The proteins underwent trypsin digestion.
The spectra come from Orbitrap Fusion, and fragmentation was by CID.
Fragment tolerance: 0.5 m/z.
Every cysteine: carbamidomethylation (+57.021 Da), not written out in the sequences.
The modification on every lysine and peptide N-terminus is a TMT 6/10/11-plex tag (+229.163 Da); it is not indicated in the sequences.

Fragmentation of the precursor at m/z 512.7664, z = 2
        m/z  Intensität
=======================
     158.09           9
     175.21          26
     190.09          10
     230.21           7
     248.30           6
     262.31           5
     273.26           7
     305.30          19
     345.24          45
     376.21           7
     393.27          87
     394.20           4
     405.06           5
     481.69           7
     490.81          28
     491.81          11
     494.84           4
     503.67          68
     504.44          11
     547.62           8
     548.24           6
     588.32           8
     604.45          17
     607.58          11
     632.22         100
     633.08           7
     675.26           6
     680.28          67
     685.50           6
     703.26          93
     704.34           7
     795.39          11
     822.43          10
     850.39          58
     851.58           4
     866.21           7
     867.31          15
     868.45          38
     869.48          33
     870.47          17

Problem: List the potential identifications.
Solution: DGTEAFR, very high

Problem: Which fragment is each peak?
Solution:
m/z 158.09: y1-NH3
m/z 175.21: y1
m/z 305.30: y2-NH3
m/z 345.24: b1
m/z 376.21: y3-NH3
m/z 393.27: y3
m/z 394.20: y3 iso1
m/z 503.67: prec-H2O++
m/z 632.22: b4
m/z 633.08: b4 iso1
m/z 675.26: a5
m/z 680.28: y6
m/z 685.50: b5-H2O
m/z 703.26: b5
m/z 704.34: b5 iso1
m/z 822.43: a6
m/z 850.39: b6
m/z 851.58: b6 iso1

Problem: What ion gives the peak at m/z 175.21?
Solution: m/z 175.21 is assigned as y1, that is, the last residue (R), charge 1+.